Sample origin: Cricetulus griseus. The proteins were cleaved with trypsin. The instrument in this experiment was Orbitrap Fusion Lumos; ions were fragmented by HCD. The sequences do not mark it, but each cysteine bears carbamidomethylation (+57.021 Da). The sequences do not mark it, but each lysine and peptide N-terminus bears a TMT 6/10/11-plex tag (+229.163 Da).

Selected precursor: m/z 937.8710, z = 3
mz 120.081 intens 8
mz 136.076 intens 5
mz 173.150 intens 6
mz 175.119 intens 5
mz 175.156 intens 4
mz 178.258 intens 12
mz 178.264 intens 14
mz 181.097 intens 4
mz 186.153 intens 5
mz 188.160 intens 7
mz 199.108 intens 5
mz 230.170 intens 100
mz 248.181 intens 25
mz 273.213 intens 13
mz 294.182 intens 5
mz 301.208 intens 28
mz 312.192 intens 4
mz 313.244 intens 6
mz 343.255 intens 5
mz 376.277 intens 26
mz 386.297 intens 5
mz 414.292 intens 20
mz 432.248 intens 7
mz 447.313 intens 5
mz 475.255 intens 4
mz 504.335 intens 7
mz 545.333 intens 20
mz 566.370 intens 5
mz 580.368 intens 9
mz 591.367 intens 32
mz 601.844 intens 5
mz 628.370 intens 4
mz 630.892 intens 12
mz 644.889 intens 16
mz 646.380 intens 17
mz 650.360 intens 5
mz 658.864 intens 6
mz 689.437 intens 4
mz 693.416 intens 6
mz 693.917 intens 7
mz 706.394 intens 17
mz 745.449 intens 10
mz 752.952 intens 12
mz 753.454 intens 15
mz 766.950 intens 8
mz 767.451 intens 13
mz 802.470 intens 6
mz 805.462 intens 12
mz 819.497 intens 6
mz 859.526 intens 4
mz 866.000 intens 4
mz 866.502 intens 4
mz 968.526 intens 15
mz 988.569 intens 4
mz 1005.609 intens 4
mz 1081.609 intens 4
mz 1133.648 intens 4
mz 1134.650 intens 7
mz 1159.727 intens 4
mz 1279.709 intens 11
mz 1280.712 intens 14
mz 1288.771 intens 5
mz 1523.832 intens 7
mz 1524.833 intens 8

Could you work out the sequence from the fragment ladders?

Precursor at m/z 937.8710 and 3+, hence neutral mass 2810.591 Da.

y series from the C-terminal end, starting value H2O + H+ (19.018):
y1 376.277: +357.259 = K(+229.16)
y2 504.335: +128.058 = Q
y3 591.367: +87.032 = S
y4 706.394: +115.027 = D
y5 805.462: +99.068 = V
y6 968.526: +163.064 = Y
y7 1081.609: +113.083 = L/I
y9 1279.709: +198.100 = tentatively P + T, order unknown
y11 1523.832: +244.123 = tentatively F + P, or L/I + M, order unknown
From the last y ion up to MH+: 1287.77 = a gap of unknown composition

Stepping through the b ions from the N-terminus, beginning from a proton (1.007):
b1 301.208: +300.201 = A with the terminal +229.16
b2 414.292: +113.084 = L/I
b3 545.333: +131.041 = M
b4 646.380: +101.047 = T
b5 745.449: +99.069 = V
b6 802.470: +57.021 = G
b7 1159.727: +357.257 = K(+229.16)
b8 1288.771: +129.044 = E

So far the sequence reads ALMTVGKE[gap 244.123][gap 198.100]LYVDSQK, with masses in place of the unread parts. L stands for leucine or isoleucine, which have the same mass.

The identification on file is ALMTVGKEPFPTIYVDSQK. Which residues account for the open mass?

- PF: calculated 244.121, observed 244.123
- PT: calculated 198.100, observed 198.100
Its calculated mass is 2810.586 Da, and the precursor gives 2810.591.

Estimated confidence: confident
Peak identities:
376.277 → y1
504.335 → y2
591.367 → y3
706.394 → y4
805.462 → y5
968.526 → y6
1081.609 → y7
1279.709 → y9
1523.832 → y11
301.208 → b1
414.292 → b2
545.333 → b3
646.380 → b4
745.449 → b5
802.470 → b6
1159.727 → b7
580.368 → b7(2+)
1288.771 → b8
644.889 → b8(2+)
693.416 → b9(2+)
766.950 → b10(2+)
866.000 → b12(2+)
628.370 → b4-H2O
273.213 → a1
386.297 → a2
181.097 → int. PT-H2O
199.108 → int. PT
294.182 → int. PTI-H2O
312.192 → int. PTI
475.255 → int. PTIY
120.081 → imm(F)
136.076 → imm(Y)
230.170 → cleaved tag
693.917 → b9(2+) 13C
767.451 → b10(2+) 13C
866.502 → b12(2+) 13C
1280.712 → y9 13C
1524.833 → y11 13C